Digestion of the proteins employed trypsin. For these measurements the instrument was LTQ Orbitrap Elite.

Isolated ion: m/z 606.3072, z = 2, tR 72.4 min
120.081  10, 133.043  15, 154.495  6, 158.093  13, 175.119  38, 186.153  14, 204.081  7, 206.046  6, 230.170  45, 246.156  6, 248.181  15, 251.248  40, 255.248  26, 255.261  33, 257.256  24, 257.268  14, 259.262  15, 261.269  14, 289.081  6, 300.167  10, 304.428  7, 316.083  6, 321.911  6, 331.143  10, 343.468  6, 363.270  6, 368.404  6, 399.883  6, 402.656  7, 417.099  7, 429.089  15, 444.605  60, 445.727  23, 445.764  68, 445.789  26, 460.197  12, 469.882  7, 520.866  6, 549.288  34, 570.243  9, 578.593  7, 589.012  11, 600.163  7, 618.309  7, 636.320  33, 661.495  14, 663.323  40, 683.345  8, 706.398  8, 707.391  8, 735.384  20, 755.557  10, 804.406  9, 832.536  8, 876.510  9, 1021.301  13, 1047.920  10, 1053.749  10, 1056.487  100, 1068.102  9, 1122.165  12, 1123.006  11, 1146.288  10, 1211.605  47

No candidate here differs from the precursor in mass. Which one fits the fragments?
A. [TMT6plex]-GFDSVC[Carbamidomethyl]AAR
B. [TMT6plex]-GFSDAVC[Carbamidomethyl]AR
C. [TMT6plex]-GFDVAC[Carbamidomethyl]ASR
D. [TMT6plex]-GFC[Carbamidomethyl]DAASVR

Result: A, [TMT6plex]-GFDSVC[Carbamidomethyl]AAR.

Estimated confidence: high, 98%
Identified fragments: 120.081 [imm. F], 133.043 [imm. C(cam)], 158.093 [y1-NH3+], 175.119 [y1+], 230.170 [cleaved tag], 246.156 [y2+], 300.167 [y3-NH3+], 331.143 [internal VC[Carbamidomethyl]A], 460.197 [y4-NH3+], 549.288 [b3+], 618.309 [b4-H2O+], 636.320 [b4+], 663.323 [y6+], 707.391 [a5+], 735.384 [b5+], 1211.605 [prec+]